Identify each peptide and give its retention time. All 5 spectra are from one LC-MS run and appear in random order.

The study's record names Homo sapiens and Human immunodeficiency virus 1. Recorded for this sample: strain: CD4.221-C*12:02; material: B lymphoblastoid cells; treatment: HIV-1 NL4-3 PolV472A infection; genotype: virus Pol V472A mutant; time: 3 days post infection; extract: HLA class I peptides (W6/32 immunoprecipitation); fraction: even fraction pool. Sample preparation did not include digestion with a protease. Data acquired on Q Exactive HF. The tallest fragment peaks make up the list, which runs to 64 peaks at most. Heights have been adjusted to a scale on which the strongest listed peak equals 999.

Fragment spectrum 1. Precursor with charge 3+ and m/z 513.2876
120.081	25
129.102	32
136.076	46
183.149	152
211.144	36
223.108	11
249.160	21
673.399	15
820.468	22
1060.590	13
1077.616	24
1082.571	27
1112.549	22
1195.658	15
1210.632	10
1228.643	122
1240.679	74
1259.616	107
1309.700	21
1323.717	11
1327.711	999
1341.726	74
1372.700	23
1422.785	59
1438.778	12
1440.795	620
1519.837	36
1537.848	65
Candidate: PLSYTRFSLARQV
Match confidence: confident, 99%
Peak identities: immonium F 120.08, immonium Y 136.08, a2+ 183.15, b2+ 211.14, y6+ 673.40, y7+ 820.47, y9-NH3+ 1060.59, y9+ 1077.62, y10+ 1240.68, y11-H2O+ 1309.70, y11+ 1327.71, y12-H2O+ 1422.79, y12+ 1440.80, prec+ 1537.85
Elution time: 57.1 minutes

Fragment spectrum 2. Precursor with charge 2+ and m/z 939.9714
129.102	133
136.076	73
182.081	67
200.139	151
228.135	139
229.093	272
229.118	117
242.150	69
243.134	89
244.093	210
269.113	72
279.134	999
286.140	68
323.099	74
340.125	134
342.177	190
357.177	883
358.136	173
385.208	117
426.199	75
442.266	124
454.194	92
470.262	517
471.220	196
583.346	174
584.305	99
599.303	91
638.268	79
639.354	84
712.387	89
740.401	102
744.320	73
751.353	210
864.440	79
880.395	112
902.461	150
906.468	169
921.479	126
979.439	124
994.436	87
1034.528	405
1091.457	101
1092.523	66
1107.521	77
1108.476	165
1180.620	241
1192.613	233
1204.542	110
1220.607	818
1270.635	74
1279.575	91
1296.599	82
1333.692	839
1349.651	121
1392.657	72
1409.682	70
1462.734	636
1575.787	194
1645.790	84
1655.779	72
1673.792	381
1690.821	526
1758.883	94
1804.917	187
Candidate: IDQLIEGHQWLENNIG
Match confidence: confident, 99%
Peak identities: int. NI-CO 200.14, int. NI 228.14, int. NN 229.09, b2+ 229.12, int. QL 242.15, int. IE 243.13, int. DQ 244.09, y3-NH3+ 286.14, int. ENN-H2O 340.13, int. NNI 342.18, b3+ 357.18, int. ENN 358.14, a4+ 442.27, b4+ 470.26, int. LENN 471.22, b5+ 583.35, b6+ 712.39, b15++ 902.46, b8+ 906.47, b9+ 1034.53, y9-H2O+ 1092.52, a10+ 1192.61, b10+ 1220.61, y11-NH3+ 1279.58, y11+ 1296.60, b11+ 1333.69, y12-NH3+ 1392.66, y12+ 1409.68, b12+ 1462.73, b14-NH3+ 1673.79, b14+ 1690.82
Elution time: 69.3 minutes

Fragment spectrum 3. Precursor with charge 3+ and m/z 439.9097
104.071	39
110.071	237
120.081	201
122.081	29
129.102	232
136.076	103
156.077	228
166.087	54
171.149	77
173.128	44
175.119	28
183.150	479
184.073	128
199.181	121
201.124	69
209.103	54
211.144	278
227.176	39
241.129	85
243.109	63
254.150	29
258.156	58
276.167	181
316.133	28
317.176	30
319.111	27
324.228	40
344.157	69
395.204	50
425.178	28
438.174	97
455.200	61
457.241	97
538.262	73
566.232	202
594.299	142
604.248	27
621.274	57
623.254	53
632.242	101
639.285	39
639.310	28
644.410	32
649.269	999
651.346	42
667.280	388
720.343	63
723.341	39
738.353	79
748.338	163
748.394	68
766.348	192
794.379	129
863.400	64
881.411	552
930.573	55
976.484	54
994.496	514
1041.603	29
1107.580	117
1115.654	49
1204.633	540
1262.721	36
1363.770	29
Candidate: IPIISAEHLTSH
Match confidence: confident, 99%
Peak identities: immonium H 110.07, y1+ 156.08, int. IS-CO 173.13, a2+ 183.15, int. II-CO 199.18, int. IS 201.12, b2+ 211.14, int. II 227.18, y2+ 243.11, b3+ 324.23, y3+ 344.16, int. SAEH 425.18, y4+ 457.24, y5+ 594.30, y6+ 723.34, y7+ 794.38, y8-H2O+ 863.40, y8+ 881.41, y9-H2O+ 976.48, y9+ 994.50, y10+ 1107.58, y11+ 1204.63
Elution time: 51.9 minutes

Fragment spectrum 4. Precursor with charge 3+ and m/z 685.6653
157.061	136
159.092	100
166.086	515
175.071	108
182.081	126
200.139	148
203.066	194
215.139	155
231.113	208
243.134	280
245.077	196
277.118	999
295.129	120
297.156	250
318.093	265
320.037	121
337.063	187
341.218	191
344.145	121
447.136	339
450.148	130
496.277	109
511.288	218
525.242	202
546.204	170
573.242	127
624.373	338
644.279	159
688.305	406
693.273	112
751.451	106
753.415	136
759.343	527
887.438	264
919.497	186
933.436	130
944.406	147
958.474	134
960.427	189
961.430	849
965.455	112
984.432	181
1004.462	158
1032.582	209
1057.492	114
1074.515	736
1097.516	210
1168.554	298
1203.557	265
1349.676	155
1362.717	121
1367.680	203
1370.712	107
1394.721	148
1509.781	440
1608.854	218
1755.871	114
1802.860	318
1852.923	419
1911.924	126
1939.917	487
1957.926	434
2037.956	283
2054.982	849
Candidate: SDDEVFKYLAKAYASNHP
Match confidence: confident, 99%
Peak identities: a2+ 175.07, b2+ 203.07, b3+ 318.09, int. DEV 344.15, b4+ 447.14, y5+ 525.24, b5+ 546.20, y6+ 688.31, b6+ 693.27, y7+ 759.34, y8+ 887.44, y9+ 958.47, b8+ 984.43, b9+ 1097.52, b10+ 1168.55, b12-H2O+ 1349.68, y12+ 1362.72, b12+ 1367.68, y13+ 1509.78, y14+ 1608.85, b16+ 1802.86, y16+ 1852.92, a17+ 1911.92, b17+ 1939.92, prec+ 2054.98
Elution time: 66.4 minutes

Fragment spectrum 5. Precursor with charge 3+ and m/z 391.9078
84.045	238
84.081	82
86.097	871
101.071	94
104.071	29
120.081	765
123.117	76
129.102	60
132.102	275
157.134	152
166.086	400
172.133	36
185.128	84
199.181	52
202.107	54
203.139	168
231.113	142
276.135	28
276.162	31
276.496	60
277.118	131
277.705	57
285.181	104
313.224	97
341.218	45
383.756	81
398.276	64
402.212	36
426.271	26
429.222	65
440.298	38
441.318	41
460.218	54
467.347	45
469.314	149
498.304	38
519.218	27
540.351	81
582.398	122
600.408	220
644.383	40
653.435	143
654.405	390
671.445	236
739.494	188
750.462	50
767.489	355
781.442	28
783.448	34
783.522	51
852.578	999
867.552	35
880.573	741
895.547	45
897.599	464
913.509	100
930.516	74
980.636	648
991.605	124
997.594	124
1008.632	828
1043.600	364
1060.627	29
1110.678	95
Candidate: IIRDRLIQF
Match confidence: confident, 99%
Peak identities: immonium Q-NH3 84.05, immonium L/I 86.10, immonium Q 101.07, immonium F 120.08, y1+ 166.09, a2+ 199.18, y2-H2O+ 276.14, y2-NH3+ 277.12, b4+ 498.30, b5+ 654.41, a6+ 739.49, b6-NH3+ 750.46, b6+ 767.49, a7+ 852.58, b7+ 880.57, y7-NH3+ 930.52, a8+ 980.64, b8-NH3+ 991.61, b8+ 1008.63, y8-NH3+ 1043.60, y8+ 1060.63
Elution time: 54.5 minutes